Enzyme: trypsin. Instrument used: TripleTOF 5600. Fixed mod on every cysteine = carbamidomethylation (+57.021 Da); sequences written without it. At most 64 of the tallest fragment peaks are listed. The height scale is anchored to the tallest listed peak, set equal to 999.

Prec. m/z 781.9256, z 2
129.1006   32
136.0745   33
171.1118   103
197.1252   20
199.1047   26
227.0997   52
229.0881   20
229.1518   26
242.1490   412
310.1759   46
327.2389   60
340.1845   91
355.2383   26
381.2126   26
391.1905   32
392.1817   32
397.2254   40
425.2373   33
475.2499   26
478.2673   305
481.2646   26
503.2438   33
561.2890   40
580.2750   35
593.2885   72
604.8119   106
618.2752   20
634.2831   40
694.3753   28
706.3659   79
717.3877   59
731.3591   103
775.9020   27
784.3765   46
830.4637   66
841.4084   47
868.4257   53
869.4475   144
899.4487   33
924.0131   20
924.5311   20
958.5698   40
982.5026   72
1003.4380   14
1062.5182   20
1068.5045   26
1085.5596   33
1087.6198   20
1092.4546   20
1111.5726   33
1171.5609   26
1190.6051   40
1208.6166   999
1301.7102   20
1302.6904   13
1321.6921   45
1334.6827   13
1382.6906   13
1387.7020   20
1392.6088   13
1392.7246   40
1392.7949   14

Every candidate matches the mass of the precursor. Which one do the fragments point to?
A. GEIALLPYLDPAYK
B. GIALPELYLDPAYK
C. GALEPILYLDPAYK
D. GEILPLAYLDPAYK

(B)
Ion types: b and y; matched: 6 for A, 14 for B, 8 for C and 6 for D.

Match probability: 99%
Peak labels:
129.1006 → y1-18
136.0745 → immonium Y
171.1118 → b2
227.0997 → int PE
242.1490 → b3
310.1759 → y2
327.2389 → a4
340.1845 → int LPE
355.2383 → b4
381.2126 → y3
392.1817 → int YLD
478.2673 → y4
593.2885 → y5
604.8119 → y10^2
706.3659 → y6
731.3591 → int PELYLD
869.4475 → y7
1111.5726 → y9
1190.6051 → y10-18
1208.6166 → y10
1321.6921 → y11
1392.7246 → y12